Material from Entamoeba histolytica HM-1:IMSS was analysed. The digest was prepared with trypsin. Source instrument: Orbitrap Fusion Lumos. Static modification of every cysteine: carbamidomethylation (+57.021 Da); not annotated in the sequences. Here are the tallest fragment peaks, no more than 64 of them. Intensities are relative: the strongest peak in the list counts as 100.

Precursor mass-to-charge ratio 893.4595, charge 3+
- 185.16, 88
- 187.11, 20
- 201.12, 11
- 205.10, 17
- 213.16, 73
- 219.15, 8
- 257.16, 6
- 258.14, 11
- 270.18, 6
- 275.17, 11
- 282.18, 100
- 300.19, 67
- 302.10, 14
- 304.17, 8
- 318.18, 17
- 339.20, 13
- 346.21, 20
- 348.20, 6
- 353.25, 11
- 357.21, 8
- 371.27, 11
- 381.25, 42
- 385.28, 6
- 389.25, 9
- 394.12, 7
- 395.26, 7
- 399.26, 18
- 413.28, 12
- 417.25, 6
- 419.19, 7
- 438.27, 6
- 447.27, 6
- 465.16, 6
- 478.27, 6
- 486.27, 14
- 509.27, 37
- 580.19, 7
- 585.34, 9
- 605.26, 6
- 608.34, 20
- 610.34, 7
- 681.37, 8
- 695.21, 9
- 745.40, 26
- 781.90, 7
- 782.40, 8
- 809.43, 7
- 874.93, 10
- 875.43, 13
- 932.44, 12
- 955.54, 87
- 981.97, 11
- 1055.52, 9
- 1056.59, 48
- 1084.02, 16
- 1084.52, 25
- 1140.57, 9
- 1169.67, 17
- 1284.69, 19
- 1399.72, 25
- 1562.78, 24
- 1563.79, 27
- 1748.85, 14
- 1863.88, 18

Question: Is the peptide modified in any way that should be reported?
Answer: None to report.

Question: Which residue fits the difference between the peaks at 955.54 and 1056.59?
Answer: The spacing comes out at 101.05. That corresponds to threonine (T), residue mass 101.05.

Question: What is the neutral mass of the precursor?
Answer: In daltons, 2677.357, from (m/z − 1.00728) × 3.

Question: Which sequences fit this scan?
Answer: VLSVLGFVDGEYDDITPLHVYAQK
P(correct): 99%

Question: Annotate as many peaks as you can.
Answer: a2 (185.16), int(SV) (187.11), int(LS) (201.12), int(GF) (205.10), b2 (213.16), y2-18 (257.16), y2-17 (258.14), int(VLG) (270.18), y2 (275.17), b3-18 (282.18), b3 (300.19), int(DGE) (302.10), int(GFV) (304.17), int(LGF) (318.18), y3 (346.21), int(PLH) (348.20), int(SVLG) (357.21), a4 (371.27), b4-18 (381.25), int(YDD) (394.12), b4 (399.26), int(LSVL) (413.28), int(VLGF) (417.25), int(GFVD) (419.19), int(PLHV) (447.27), int(DGEY) (465.16), y8(2+) (478.27), y4 (509.27), y10(2+) (585.34), y5 (608.34), int(PLHVY) (610.34), int(PLHVYA) (681.37), y6 (745.40), y13(2+) (781.90), y15(2+) (874.93), y15(2+) isotope (875.43), y16(2+) (932.44), y8 (955.54), y17(2+) (981.97), y18(2+) (1055.52), y9 (1056.59), y19(2+) (1084.02), y19(2+) isotope (1084.52), y20(2+) (1140.57), y10 (1169.67), y11 (1284.69), y12 (1399.72), y13 (1562.78), y13 isotope (1563.79), y15 (1748.85), y16 (1863.88)

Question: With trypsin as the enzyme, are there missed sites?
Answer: No site was missed.

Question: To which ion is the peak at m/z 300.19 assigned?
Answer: The peak at m/z 300.19 is b3: the first 3 residues (VLS), charge 1+.